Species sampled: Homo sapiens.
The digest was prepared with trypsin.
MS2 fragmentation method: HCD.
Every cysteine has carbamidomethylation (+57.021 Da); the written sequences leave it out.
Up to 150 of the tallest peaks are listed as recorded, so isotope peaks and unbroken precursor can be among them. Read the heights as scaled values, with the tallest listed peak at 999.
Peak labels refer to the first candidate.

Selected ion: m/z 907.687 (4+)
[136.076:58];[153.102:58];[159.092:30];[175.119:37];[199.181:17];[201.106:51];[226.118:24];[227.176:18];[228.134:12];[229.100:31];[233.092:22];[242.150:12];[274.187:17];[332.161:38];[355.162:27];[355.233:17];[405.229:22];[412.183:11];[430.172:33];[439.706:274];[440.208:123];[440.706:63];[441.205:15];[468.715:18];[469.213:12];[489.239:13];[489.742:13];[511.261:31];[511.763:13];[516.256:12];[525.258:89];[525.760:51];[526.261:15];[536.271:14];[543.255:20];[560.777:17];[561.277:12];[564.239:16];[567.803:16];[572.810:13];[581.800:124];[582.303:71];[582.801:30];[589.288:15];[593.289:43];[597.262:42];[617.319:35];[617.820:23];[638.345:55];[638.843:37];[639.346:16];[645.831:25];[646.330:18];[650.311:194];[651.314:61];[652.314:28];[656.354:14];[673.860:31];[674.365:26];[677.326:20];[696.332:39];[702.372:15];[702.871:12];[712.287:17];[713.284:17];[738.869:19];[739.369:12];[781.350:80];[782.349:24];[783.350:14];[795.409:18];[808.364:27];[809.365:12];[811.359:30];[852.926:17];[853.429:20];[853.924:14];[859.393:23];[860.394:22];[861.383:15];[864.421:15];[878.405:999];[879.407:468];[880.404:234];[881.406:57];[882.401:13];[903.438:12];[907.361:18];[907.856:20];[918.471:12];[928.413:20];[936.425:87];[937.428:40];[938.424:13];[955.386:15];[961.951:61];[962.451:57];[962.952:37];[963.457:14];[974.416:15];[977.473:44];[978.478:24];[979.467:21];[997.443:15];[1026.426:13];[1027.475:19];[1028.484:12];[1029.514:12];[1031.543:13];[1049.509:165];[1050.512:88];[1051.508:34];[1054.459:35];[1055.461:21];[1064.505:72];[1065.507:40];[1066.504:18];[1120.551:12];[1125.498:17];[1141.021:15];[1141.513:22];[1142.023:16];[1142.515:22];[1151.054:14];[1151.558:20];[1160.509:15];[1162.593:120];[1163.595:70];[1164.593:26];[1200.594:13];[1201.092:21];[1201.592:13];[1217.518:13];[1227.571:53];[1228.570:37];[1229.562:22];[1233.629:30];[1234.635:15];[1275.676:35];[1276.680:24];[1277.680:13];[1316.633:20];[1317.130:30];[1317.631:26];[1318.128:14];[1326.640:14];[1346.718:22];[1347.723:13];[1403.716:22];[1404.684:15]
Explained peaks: 175.119 [y(1)]; 274.187 [y(2)]; 405.229 [y(3)]; 536.271 [y(4)]; 593.289 [y(5)]; 650.311 [y(6)]; 781.350 [y(7)]; 878.405 [y(8)]; 439.706 [y(8)^2+]; 977.473 [y(9)]; 489.239 [y(9)^2+]; 1064.505 [y(10)]; 1227.571 [y(11)]; 1326.640 [y(12)]; 961.951 [y(18)^2+]; 1141.021 [y(21)^2+]; 564.239 [b(4)]; 677.326 [b(5)]; 808.364 [b(6)]; 936.425 [b(8)]; 468.715 [b(8)^2+]; 1049.509 [b(9)]; 525.258 [b(9)^2+]; 1162.593 [b(10)]; 581.800 [b(10)^2+]; 1275.676 [b(11)]; 638.345 [b(11)^2+]; 1346.718 [b(12)]; 673.860 [b(12)^2+]; 702.372 [b(13)^2+]; 795.409 [b(14)^2+]; 852.926 [b(15)^2+]; 1151.054 [b(21)^2+]; 1200.594 [b(22)^2+]; 516.256 [b(9)-18^2+]; 1316.633 [b(24)-18^2+]; 199.181 [internal II-28]; 201.106 [internal PM-28]; 226.118 [internal PQ]; 227.176 [internal II]; 228.134 [internal QV]; 229.100 [internal PM]; 242.150 [internal AGI]; 355.162 [internal PQE]; 355.233 [internal AGII]; 412.183 [internal PQEG]; 430.172 [internal AGWD]; 597.262 [internal PQEGGQ]; 136.076 [imm. Y]; 159.092 [imm. W]; 440.208 [y(8)^2+ 13C]; 440.706 [y(8)^2+ 13C2]; 441.205 [y(8)^2+ 13C3]; 469.213 [b(8)^2+ 13C]; 489.742 [y(9)^2+ 13C]; 525.760 [b(9)^2+ 13C]; 526.261 [b(9)^2+ 13C2]; 582.303 [b(10)^2+ 13C]; 582.801 [b(10)^2+ 13C2]; 638.843 [b(11)^2+ 13C]; 639.346 [b(11)^2+ 13C2]; 651.314 [y(6) 13C]; 652.314 [y(6) 13C2]; 674.365 [b(12)^2+ 13C]; 702.871 [b(13)^2+ 13C]; 782.349 [y(7) 13C]; 783.350 [y(7) 13C2]; 809.365 [b(6) 13C]; 853.429 [b(15)^2+ 13C]; 853.924 [b(15)^2+ 13C2]; 879.407 [y(8) 13C]; 880.404 [y(8) 13C2]; 881.406 [y(8) 13C3]; 937.428 [b(8) 13C]; 938.424 [b(8) 13C2]; 962.451 [y(18)^2+ 13C]; 962.952 [y(18)^2+ 13C2]; 963.457 [y(18)^2+ 13C3]; 978.478 [y(9) 13C]; 1050.512 [b(9) 13C]; 1051.508 [b(9) 13C2]; 1065.507 [y(10) 13C]; 1066.504 [y(10) 13C2]; 1141.513 [y(21)^2+ 13C]; 1142.023 [y(21)^2+ 13C2]; 1151.558 [b(21)^2+ 13C]; 1163.595 [b(10) 13C]; 1164.593 [b(10) 13C2]; 1201.092 [b(22)^2+ 13C]; 1201.592 [b(22)^2+ 13C2]; 1228.570 [y(11) 13C]; 1276.680 [b(11) 13C]; 1277.680 [b(11) 13C2]; 1317.130 [b(24)-18^2+ 13C]; 1317.631 [b(24)-18^2+ 13C2]; 1318.128 [b(24)-18^2+ 13C3]; 1347.723 [b(12) 13C]
Ranking:
1) YREDLMAGIIIAGWDPQEGGQVYSVPMGGMMVR at M+1, 0.90
Theoretical neutral mass: 3625.7190 Da
Matched intensity: 84%
Protein match: Proteasome subunit beta type-6 (PSMB6, P28072)
Residues: 124-156
Precursor neutral mass: 3626.719 Da (M+1 peak)
Residues the ladder does not order: Y1-D4, A7-G8, P16-Q21